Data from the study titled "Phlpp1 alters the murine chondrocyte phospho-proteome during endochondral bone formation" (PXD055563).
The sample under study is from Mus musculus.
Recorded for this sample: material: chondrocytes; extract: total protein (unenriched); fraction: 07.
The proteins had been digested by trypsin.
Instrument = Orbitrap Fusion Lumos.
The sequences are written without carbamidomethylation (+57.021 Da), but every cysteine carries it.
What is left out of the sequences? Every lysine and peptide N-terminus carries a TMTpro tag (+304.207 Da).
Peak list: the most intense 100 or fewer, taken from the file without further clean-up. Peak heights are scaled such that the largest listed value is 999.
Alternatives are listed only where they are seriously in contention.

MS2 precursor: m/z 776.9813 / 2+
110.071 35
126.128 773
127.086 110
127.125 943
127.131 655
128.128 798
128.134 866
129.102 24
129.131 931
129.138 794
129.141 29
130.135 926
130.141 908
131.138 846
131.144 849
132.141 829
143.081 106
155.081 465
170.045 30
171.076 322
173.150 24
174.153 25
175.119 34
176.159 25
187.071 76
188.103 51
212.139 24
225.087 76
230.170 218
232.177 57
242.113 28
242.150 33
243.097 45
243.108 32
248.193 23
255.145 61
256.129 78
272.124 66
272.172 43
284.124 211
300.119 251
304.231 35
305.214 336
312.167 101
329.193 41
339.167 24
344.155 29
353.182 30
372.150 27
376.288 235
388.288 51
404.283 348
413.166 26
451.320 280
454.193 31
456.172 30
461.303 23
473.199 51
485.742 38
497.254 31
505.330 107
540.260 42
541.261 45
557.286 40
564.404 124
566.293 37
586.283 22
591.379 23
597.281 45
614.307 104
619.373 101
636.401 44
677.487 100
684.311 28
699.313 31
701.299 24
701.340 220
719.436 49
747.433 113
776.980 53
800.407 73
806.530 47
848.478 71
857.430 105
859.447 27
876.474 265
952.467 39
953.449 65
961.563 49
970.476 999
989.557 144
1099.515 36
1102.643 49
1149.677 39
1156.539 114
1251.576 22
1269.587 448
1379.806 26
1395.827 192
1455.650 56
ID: VTNQELLK
Estimated confidence: 99%
Also possible: none
Modified residues: only the fixed ones | Molecular formula: C57[13C]14H123N13[15N]4O20 | Cleavages seen: 7 of 7 | Species: Mus musculus | Measured neutral mass: 1551.948 Da
Peak assignments: 451.320 (y1), 564.404 (y2), 677.487 (y3), 806.530 (y4), 1149.677 (y7), 404.283 (b1), 505.330 (b2), 619.373 (b3), 747.433 (b4), 876.474 (b5), 989.557 (b6), 1102.643 (b7), 859.447 (b5-NH3), 376.288 (a1), 591.379 (a3), 719.436 (a4), 848.478 (a5), 961.563 (a6), 776.980 (precursor++), 344.155 (int(TNQ)), 372.150 (int(NQE)), 473.199 (int(TNQE)), 305.214 (tag ion), 126.128 (tag reporter), 127.125 (tag reporter), 127.131 (tag reporter), 128.128 (tag reporter), 128.134 (tag reporter), 129.131 (tag reporter), 129.138 (tag reporter), 129.141 (tag reporter), 130.135 (tag reporter), 130.141 (tag reporter), 131.138 (tag reporter), 131.144 (tag reporter), 132.141 (tag reporter)